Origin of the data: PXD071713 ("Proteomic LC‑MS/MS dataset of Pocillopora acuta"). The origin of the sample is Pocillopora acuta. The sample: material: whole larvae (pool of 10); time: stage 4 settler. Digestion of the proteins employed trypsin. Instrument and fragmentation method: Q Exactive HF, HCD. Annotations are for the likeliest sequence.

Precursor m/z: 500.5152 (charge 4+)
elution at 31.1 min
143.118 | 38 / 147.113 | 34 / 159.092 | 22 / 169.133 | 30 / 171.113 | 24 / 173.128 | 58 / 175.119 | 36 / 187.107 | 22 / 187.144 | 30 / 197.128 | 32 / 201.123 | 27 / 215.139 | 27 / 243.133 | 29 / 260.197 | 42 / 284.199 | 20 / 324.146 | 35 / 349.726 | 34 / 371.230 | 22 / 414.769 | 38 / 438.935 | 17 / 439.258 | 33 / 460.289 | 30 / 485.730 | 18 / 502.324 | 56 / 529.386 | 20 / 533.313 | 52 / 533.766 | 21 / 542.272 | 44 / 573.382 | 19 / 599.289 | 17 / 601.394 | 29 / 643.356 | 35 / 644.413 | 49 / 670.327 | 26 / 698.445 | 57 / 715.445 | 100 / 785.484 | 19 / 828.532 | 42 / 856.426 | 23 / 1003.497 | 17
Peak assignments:
147.113 y1
159.092 immonium W
260.197 y2
324.146 b2
349.726 y6++
371.230 y3-H2O
439.258 int PVIE
502.324 y4
542.272 b9++
601.394 y5
698.445 y6
785.484 y7
Plausible peptides:
#1 WHKIPGYNSMSPVIELK: very high, 99%
Calculated mass: 1998.0397 Da | Precursor error: -4.0 ppm | Matched intensity: 32% | Order taken from the database: W1-H2, K3-S9, I14-E15